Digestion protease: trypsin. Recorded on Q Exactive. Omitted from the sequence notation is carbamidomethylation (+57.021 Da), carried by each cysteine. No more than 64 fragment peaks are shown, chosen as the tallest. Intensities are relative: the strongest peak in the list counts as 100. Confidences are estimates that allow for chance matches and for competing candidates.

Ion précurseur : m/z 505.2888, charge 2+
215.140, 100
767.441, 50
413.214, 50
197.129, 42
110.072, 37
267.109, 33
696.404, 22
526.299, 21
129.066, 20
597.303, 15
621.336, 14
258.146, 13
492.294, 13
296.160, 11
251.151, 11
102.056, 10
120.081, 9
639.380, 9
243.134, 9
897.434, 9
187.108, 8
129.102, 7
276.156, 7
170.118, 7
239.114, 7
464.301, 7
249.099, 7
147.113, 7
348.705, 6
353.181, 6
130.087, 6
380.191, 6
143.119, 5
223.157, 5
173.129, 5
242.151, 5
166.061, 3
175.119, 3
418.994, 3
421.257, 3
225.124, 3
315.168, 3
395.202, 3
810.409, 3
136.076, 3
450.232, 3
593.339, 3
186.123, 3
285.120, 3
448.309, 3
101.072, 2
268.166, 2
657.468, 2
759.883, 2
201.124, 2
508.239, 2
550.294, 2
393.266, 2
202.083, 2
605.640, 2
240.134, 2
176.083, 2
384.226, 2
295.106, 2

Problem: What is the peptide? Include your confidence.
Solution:
1) EIAGLIHEK: 99%

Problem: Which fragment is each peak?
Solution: 101.072 (int AG-CO), 102.056 (a1), 110.072 (Imm-H), 129.066 (int AG), 129.102 (y1-H2O), 130.087 (y1-NH3), 147.113 (y1), 215.140 (a2), 223.157 (int IH-CO), 225.124 (b2-H2O), 239.114 (int HE-CO), 242.151 (int IAG), 243.134 (b2), 249.099 (int HE-H2O), 251.151 (int IH), 258.146 (y2-H2O), 267.109 (int HE), 276.156 (y2), 296.160 (b3-H2O), 348.705 (y6++), 353.181 (b4-H2O), 380.191 (int IHE), 384.226 (y7++), 395.202 (y3-H2O), 413.214 (y3), 421.257 (int GLIH), 526.299 (y4), 639.380 (y5), 696.404 (y6), 767.441 (y7)
Probable second peptide in the scan: ISNVFTSSR, charge 2, m/z 505.77; its peaks: 175.119 (y1), 201.124 (b2), 315.168 (b3), 450.232 (y4), 597.303 (y5), 810.409 (y7)